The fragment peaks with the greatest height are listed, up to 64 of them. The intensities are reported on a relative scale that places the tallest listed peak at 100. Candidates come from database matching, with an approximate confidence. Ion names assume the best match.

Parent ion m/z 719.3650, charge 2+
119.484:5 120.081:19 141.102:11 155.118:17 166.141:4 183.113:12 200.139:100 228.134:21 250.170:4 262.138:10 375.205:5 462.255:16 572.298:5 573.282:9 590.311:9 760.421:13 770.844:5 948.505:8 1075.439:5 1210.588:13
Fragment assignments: 262.14 [y(2) +DK]; 462.26 [y(4) +SL]; 590.31 [y(5) +Q]; 760.42 [y(7) +GI]; 948.51 [y(9) +ST]; 1210.59 [y(11) +FD]; 228.13 [b(2) +NI]; 375.21 [b(3) +F]; 572.30 [y(5)-H2O]; 573.28 [y(5)-NH3]; 200.14 [a(2)]; 120.08 [Imm-F]
Possible identities:
1. NIFDSTGIQSLDK [0.99]
Modifications: none
Calculated monoisotopic mass: 1436.7147 Da
Precursor mass error: +0.5 ppm
Share of listed intensity explained: 78%
Protein match: Oxidoreductase, pyridine nucleotide-disulfide, class I (SP_1588, A0A0H2UQW7)
Residues: 143-155
Stretches of unproven order: N1-I2, S5-T6, G7-I8, S10-L11, D12-K13

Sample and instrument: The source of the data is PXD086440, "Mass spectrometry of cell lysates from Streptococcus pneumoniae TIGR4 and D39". The study covers Streptococcus pneumoniae TIGR4 and Streptococcus pneumoniae D39. The enzyme used for digestion was trypsin. Run on Q Exactive HF.